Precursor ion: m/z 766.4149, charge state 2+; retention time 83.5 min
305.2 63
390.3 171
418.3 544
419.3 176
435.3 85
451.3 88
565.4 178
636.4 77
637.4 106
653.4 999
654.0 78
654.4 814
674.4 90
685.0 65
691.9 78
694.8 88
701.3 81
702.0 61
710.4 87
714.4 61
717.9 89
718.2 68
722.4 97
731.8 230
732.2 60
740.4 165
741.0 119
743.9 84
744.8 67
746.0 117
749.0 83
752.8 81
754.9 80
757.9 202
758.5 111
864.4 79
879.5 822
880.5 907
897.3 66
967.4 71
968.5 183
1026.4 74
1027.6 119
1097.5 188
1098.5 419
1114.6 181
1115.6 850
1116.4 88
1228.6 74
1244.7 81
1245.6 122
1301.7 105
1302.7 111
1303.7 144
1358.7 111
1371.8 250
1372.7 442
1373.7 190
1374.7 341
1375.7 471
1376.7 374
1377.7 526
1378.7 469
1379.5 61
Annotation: 435.3 (y3), 653.4 (y5), 967.4 (y8), 1114.6 (y9), 418.3 (b1), 565.4 (b2), 636.4 (b3), 879.5 (b5), 390.3 (a1), 1097.5 (b7 or y9-NH3), 419.3 (b1 isotope)
Top hit: [TMTpro]-IFAQDFAPYR (secure)
Calculated monoisotopic mass: 1530.8156 Da | Bond coverage: 5 of 9 | Stretches of unproven order: Q4-D5, F6-A7, P8-R10

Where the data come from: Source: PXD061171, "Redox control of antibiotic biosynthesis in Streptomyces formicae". Species of origin: Streptomyces formicae. Recorded for this sample: material: whole-cell biomass; medium: SFM agar; time: 5 days growth. The protease here was trypsin. Fragmentation was carried out by CID, with Orbitrap Eclipse as the instrument. Fragment tolerance: 0.5 m/z.